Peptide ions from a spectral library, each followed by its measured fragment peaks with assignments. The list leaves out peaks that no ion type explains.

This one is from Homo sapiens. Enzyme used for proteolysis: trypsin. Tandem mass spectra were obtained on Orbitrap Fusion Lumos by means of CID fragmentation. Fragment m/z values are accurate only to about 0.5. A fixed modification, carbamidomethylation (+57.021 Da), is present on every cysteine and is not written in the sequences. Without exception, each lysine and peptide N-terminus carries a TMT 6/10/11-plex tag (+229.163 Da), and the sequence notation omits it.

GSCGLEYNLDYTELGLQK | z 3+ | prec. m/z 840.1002
376.3: 28 [y1+]
487.4: 9 [y2-NH3+]
504.3: 43 [y2+]
612.4: 9 [b9++]
617.5: 13 [y3+]
674.5: 43 [y4+]
675.4: 9 [y4+ iso1]
742.5: 10 [b11-H2O++]
792.9: 24 [b12-H2O++]
833.5: 7 [b6+]
857.5: 37 [b13-H2O++]
914.1: 10 [b14-H2O++]
923.0: 52 [b14++]
942.7: 10 [b15-H2O++]
951.5: 100 [b15++]
996.5: 17 [b7+]
1008.0: 57 [b16++]
1223.6: 16 [b9+]
1338.6: 9 [b10+]
1501.8: 12 [b11+]
1731.9: 7 [b13+]
Conf.: 0.99